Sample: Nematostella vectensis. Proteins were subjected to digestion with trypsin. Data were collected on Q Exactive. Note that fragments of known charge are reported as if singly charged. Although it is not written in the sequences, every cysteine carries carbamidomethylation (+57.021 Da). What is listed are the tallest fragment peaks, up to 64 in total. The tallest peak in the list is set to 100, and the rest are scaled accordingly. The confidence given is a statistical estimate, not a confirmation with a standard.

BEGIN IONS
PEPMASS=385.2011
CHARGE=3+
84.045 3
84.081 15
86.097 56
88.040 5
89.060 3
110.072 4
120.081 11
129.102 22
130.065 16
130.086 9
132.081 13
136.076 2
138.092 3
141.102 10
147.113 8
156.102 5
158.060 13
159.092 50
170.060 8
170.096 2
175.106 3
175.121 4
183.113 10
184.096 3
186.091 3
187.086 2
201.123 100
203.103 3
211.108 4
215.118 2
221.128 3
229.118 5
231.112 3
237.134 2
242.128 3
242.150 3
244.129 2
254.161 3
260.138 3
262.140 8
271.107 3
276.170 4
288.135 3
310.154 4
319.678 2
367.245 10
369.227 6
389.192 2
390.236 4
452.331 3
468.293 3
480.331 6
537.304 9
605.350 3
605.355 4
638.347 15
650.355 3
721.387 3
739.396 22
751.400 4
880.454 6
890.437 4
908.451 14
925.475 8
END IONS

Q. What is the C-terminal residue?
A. Lysine, K.

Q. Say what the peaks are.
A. 147.113 is y1 +K | 262.140 is y2 +D | 390.236 is y3 +K | 537.304 is y4 +F | 638.347 is y5 +T | 319.678 is y5(2+) | 739.396 is y6 +T | 925.475 is y7 +W | 229.118 is b2 +DL | 129.102 is y1-H2O | 130.086 is y1-NH3 | 244.129 is y2-H2O | 721.387 is y6-H2O | 908.451 is y7-NH3 | 211.108 is b2-H2O | 88.040 is a1 | 201.123 is a2 | 175.106 is internal TT-CO | 203.103 is internal TT | 260.138 is internal WT-CO | 276.170 is internal FK | 288.135 is internal WT | 84.081 is K-NH3 immonium | 86.097 is L/I immonium | 120.081 is F immonium | 159.092 is W immonium

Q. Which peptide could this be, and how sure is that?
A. DLWTTFKDK (almost certain)

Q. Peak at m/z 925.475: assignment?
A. At m/z 925.475: y7, corresponding to the last 7 residues (WTTFKDK), charge 1+.

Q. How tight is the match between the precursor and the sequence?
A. Calculated m/z 385.2011 implies an error of 0.0 ppm.

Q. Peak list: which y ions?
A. y1, y2, y3, y4, y5, y6 and y7.